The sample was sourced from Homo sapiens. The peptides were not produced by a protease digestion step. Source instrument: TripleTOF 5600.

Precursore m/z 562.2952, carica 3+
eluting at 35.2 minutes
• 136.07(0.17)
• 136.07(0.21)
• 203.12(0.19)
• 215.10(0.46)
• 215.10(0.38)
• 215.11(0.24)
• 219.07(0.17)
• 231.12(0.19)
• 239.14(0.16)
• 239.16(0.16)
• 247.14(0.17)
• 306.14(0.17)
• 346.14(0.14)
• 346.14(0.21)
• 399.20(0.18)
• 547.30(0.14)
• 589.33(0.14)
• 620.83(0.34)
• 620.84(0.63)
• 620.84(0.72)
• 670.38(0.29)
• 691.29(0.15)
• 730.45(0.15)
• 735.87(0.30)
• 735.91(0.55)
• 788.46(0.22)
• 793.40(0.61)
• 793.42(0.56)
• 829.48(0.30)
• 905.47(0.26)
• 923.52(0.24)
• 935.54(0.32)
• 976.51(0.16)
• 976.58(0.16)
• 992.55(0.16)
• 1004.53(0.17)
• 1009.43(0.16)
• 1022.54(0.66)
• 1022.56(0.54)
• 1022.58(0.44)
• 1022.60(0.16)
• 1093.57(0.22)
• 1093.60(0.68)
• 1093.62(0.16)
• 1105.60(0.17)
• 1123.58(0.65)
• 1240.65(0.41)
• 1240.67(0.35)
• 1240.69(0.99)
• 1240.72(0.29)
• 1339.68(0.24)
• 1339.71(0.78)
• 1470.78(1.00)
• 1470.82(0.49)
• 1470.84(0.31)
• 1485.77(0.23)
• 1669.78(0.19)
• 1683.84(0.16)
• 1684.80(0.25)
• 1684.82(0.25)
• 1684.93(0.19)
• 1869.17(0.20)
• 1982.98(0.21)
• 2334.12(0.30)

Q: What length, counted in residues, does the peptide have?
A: 15 residues.

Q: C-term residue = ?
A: The residue is valine (V).

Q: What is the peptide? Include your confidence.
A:
  VDMVFASFIRKASDV (very strong)

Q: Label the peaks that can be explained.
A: y13 (1470.78), y12 (1339.71), y10 (1093.60), y11^2 (620.84), y14^2 (793.40), y13^2 (735.91), y9 (1022.56), b2 (215.10), y11 (1240.67), y8 (935.54), y12^2 (670.38), y7 (788.46), b3 (346.14), FAS internal (306.14), y9-H2O (1004.53), y10^2 (547.30)

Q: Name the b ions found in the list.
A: b2 and b3.

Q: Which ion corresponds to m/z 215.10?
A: mz=215.10; ion=b2; description=the first 2 residues (VD), charge 1+